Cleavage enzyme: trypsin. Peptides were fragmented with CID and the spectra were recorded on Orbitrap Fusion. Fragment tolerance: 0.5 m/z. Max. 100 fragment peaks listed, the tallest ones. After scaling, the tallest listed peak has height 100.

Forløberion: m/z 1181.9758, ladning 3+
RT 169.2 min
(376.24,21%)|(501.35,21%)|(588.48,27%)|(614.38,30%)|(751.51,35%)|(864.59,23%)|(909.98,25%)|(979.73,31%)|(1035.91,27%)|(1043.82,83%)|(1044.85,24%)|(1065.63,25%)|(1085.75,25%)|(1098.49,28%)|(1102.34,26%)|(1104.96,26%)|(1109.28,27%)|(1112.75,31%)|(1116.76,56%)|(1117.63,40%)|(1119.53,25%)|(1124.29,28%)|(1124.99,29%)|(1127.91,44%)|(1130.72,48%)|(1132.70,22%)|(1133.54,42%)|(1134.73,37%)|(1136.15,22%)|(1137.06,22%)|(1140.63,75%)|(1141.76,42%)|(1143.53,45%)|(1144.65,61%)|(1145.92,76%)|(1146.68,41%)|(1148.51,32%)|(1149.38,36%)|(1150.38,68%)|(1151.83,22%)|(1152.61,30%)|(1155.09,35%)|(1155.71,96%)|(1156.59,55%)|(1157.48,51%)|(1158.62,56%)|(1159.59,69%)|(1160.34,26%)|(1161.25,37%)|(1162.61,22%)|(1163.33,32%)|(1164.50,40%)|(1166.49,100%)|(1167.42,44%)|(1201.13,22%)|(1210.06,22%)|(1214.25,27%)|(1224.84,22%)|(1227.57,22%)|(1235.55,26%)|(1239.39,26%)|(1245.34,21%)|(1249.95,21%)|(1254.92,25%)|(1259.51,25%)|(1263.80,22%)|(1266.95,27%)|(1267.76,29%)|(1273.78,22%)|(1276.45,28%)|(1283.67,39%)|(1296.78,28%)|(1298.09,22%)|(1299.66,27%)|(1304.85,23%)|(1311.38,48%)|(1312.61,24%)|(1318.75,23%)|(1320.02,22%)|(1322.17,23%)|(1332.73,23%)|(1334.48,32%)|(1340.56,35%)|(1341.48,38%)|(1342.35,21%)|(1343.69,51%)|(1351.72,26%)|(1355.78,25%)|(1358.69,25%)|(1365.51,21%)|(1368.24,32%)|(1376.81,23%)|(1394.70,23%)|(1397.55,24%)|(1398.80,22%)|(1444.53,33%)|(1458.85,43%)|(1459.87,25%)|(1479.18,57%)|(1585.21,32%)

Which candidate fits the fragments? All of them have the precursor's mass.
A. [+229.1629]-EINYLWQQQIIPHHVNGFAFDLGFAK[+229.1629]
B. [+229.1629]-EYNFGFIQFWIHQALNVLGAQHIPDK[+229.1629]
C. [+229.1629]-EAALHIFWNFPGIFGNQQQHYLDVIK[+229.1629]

[+229.1629]-EAALHIFWNFPGIFGNQQQHYLDVIK[+229.1629], option C.

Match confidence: 0.99
Annotation: y(1) 376.24 | b(3) 501.35 | y(3) 588.48 | b(4) 614.38 | b(5) 751.51 | b(6) 864.59 | y(13)++ 909.98 | y(6) 979.73 | y(16)++ 1043.82 | y(7) 1116.76 | y(7) isotope 1117.63 | y(20)++ 1340.56 | y(9)-NH3 or b(21)-H2O++ 1355.78 | y(21)++ 1397.55 | b(10) 1458.85 | b(10) isotope 1459.87 | b(23)++ 1479.18 | b(25)++ 1585.21